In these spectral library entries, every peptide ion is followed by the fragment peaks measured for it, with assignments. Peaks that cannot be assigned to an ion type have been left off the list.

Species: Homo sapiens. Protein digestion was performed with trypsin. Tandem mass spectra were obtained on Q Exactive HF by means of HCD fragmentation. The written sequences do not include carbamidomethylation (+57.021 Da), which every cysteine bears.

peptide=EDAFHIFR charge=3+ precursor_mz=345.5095
84.045 | 81 "immonium E-H2O"
86.097 | 100 "immonium L/I"
88.041 | 9 "immonium D"
102.056 | 10 "a1"
110.072 | 46 "immonium H"
120.081 | 59 "immonium F"
158.092 | 10 "y1-NH3"
175.119 | 47 "y1"
227.065 | 7 "b2-H2O"
251.151 | 10 "internal-HI"
285.134 | 17 "internal-FH"
286.670 | 75 "y4^2"
322.189 | 38 "y2"
356.176 | 7 "internal-AFH"
360.202 | 24 "y5^2"
395.724 | 9 "y6^2"
435.273 | 45 "y3"
453.232 | 7 "y7^2"
572.336 | 30 "y4"
719.391 | 6 "y5"
Conf.: confident

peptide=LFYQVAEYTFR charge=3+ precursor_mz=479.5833
102.056 | 15 "immonium E"
120.082 | 100 "immonium F"
136.076 | 48 "immonium Y"
158.094 | 8 "y1-NH3"
175.120 | 43 "y1"
233.168 | 24 "a2"
261.162 | 23 "b2"
322.192 | 10 "y2"
423.235 | 17 "y3"
424.232 | 9 "b3"
586.300 | 27 "y4"
715.354 | 21 "y5"
Conf.: confident

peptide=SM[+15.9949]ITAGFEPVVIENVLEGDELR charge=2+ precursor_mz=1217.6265
175.120 | 16 "y1"
197.131 | 6 "internal-PV"
215.141 | 7 "internal-IT"
235.074 | 23 "b2"
288.206 | 5 "y2"
348.161 | 8 "b3"
417.244 | 11 "y3"
431.200 | 12 "b4-H2O"
449.210 | 9 "b4"
502.236 | 11 "b5-H2O"
559.257 | 7 "b6-H2O"
577.267 | 6 "b6"
589.297 | 17 "y5"
706.335 | 6 "b7-H2O"
718.339 | 11 "y6"
724.347 | 10 "b7"
789.383 | 7 "b8-CH4SO"
831.412 | 14 "y7"
835.375 | 7 "b8-H2O"
853.384 | 10 "b8"
1044.531 | 11 "y9"
1173.586 | 20 "y10"
1286.656 | 21 "y11"
1385.723 | 16 "y12"
1581.841 | 100 "y14"
1692.877 | 8 "y15-H2O"
1710.880 | 31 "y15"
1857.941 | 11 "y16"
1914.989 | 25 "y17"
1986.004 | 12 "y18"
Conf.: confident